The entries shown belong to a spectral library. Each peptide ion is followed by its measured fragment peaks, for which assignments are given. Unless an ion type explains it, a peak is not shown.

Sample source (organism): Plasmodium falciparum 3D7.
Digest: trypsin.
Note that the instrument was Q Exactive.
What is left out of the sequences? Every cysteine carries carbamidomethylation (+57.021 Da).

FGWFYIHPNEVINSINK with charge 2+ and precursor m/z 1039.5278
* mz[147.113] = 169 y1
* mz[159.092] = 1000 Imm-W
* mz[212.103] = 130 internal PN
* mz[228.134] = 135 internal IN
* mz[235.119] = 121 internal HP
* mz[244.108] = 166 internal GW
* mz[244.129] = 237 y2-NH3
* mz[261.156] = 755 y2
* mz[297.156] = 132 internal INS-H2O
* mz[311.139] = 158 internal FY
* mz[315.166] = 134 internal INS
* mz[341.145] = 301 internal PNE
* mz[391.176] = 857 b3
* mz[414.213] = 136 internal YIH
* mz[440.214] = 333 internal PNEV
* mz[461.272] = 176 y4
* mz[510.251] = 169 a4
* mz[538.245] = 229 b4
* mz[553.298] = 140 internal PNEVI
* mz[554.239] = 161 internal GWFY
* mz[575.315] = 280 y5
* mz[673.313] = 263 a5
* mz[688.398] = 187 y6
* mz[701.308] = 222 b5
* mz[814.392] = 141 b6
* mz[923.455] = 191 a7
* mz[951.451] = 453 b7
* mz[1110.582] = 130 y10-NH3
* mz[1127.606] = 819 y10
* mz[1246.651] = 197 y11-H2O
* mz[1264.667] = 441 y11
* mz[1291.589] = 199 b10
* mz[1390.659] = 231 b11
* mz[1503.743] = 126 b12
Certainty: firm, 99%

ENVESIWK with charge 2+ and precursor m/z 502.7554
* mz[72.081] = 1000 Imm-V
* mz[84.045] = 627 Imm-E-H2O
* mz[84.081] = 384 Imm-K-NH3
* mz[86.097] = 710 Imm-L/I
* mz[87.056] = 70 Imm-N
* mz[102.055] = 420 a1
* mz[129.102] = 334 y1-H2O
* mz[130.086] = 266 y1-NH3
* mz[147.113] = 428 y1
* mz[159.091] = 473 Imm-W
* mz[173.128] = 101 internal SI-CO
* mz[201.123] = 114 internal SI
* mz[226.082] = 295 b2-H2O
* mz[229.118] = 67 internal VE
* mz[244.093] = 181 b2
* mz[316.166] = 108 y2-NH3
* mz[325.150] = 142 b3-H2O
* mz[333.192] = 670 y2
* mz[533.308] = 322 y4
* mz[644.340] = 122 y5-H2O
* mz[662.351] = 227 y5
* mz[761.419] = 100 y6
Certainty: firm, 99%

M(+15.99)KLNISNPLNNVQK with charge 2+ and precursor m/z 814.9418
* mz[129.102] = 688 y1-H2O
* mz[130.086] = 150 y1-NH3
* mz[147.113] = 235 y1
* mz[212.139] = 742 b2-CH4SO
* mz[228.134] = 263 internal LN
* mz[229.093] = 151 internal NN
* mz[257.160] = 286 y2-H2O
* mz[275.171] = 277 y2
* mz[276.138] = 836 b2
* mz[325.187] = 217 internal NPL
* mz[325.223] = 264 b3-CH4SO
* mz[328.161] = 137 internal NNV
* mz[341.218] = 107 internal LNI
* mz[371.211] = 181 b3-H2O
* mz[374.240] = 219 y3
* mz[389.221] = 636 b3
* mz[439.230] = 292 internal NPLN
* mz[488.283] = 296 y4
* mz[503.265] = 250 b4
* mz[538.299] = 298 internal PLNNV
* mz[552.350] = 169 b5-CH4SO
* mz[602.326] = 410 y5
* mz[616.349] = 193 b5
* mz[753.426] = 114 b7-CH4SO
* mz[795.434] = 228 y7-NH3
* mz[812.461] = 1000 y7
* mz[817.422] = 284 b7
* mz[926.504] = 272 y8
* mz[1013.537] = 812 y9
* mz[1126.623] = 269 y10
* mz[1240.662] = 504 y11
* mz[1353.746] = 390 y12
Certainty: firm, 99%